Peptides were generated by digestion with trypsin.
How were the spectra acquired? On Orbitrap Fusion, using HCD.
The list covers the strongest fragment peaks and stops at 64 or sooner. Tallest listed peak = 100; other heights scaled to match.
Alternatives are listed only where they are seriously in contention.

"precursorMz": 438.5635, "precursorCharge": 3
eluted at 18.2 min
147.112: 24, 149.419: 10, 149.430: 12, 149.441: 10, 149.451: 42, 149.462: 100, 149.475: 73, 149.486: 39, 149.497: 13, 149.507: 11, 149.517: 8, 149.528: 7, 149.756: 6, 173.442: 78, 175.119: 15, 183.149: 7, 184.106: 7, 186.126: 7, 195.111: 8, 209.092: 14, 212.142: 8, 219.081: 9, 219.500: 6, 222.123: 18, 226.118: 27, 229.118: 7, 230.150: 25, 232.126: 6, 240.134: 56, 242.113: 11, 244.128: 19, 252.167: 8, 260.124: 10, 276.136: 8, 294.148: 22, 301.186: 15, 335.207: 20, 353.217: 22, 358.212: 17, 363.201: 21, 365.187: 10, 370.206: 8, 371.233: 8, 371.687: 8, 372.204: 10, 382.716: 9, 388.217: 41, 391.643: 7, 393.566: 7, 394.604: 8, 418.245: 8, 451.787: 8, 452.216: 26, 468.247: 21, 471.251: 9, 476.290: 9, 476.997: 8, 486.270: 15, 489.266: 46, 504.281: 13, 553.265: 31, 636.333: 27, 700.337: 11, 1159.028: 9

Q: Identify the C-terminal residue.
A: K = lysine.

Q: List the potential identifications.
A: EKLDKFTSAM[Oxidation]K
Probability: 99%

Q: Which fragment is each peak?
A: 147.11: y1, 294.15: y2, 365.19: y3, 452.22: y4, 553.27: y5, 700.34: y6, 371.23: b3, 276.14: y2-H2O, 301.19: y3-CH4SO, 388.22: y4-CH4SO, 489.27: y5-CH4SO, 636.33: y6-CH4SO, 240.13: b2-H2O, 353.22: b3-H2O, 468.25: b4-H2O, 372.20: b6-H2O^2, 230.15: a2, 242.11: int. TSA-H2O, 260.12: int. TSA, 504.28: int. LDKF

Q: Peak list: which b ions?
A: b3.

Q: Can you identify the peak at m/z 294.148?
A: That peak, m/z 294.148, is y2: the last 2 residues (MK), charge 1+.